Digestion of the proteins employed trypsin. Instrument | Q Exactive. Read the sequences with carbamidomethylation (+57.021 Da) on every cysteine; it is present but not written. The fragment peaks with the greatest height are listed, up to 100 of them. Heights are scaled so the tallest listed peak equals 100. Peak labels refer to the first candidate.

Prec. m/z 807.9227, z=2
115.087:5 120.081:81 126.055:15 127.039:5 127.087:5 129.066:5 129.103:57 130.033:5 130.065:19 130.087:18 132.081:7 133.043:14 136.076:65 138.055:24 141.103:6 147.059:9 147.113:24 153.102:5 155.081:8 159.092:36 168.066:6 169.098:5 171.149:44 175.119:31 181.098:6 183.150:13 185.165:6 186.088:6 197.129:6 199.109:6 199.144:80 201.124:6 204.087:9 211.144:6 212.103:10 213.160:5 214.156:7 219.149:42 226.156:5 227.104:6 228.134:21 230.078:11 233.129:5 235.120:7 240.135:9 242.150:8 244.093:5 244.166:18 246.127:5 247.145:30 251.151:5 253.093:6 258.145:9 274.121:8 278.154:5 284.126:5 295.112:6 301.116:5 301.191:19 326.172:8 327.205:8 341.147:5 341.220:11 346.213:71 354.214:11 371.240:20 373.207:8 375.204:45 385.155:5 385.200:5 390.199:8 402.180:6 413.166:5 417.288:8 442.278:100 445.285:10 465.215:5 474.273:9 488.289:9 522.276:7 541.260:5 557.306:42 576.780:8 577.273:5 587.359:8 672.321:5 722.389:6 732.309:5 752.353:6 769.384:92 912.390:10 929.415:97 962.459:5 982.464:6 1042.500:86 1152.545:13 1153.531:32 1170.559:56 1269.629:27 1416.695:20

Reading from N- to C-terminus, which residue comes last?
The residue is arginine (R).

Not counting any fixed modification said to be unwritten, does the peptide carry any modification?
No.

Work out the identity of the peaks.
175.119 (y1 +R); 371.240 (y3 +PV); 442.278 (y4 +A); 557.306 (y5 +D); 769.384 (y7 +PD); 385.200 (y7++); 929.415 (y8 +C); 465.215 (y8++); 1042.500 (y9 +L); 1170.559 (y10 +Q); 1269.629 (y11 +V); 1416.695 (y12 +F); 199.144 (b2 +VV); 346.213 (b3 +F); 445.285 (b4 +V); 354.214 (y3-NH3); 752.353 (y7-NH3); 912.390 (y8-NH3); 1152.545 (y10-H2O); 1153.531 (y10-NH3); 576.780 (y10-H2O++); 577.273 (y10-NH3++); 171.149 (a2); 417.288 (a4); 141.103 (internal-AP-CO); 169.098 (internal-AP); 197.129 (internal-PV); 214.156 (internal-QL-CO); 219.149 (internal-VF-CO); 228.134 (internal-VQ); 242.150 (internal-QL); 246.127 (internal-LC-CO); 247.145 (internal-VF); 274.121 (internal-LC); 284.126 (internal-DAP); 341.220 (internal-VQL); 375.204 (internal-FVQ); 402.180 (internal-QLC); 474.273 (internal-VFVQ); 488.289 (internal-FVQL); 120.081 (Imm-F); 133.043 (Imm-C(cam))

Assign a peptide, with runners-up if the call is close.
VVFVQLCPDDAPVR
Conf.: high

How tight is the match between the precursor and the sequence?
Theory gives m/z 807.9191; the error is then +4.5 ppm.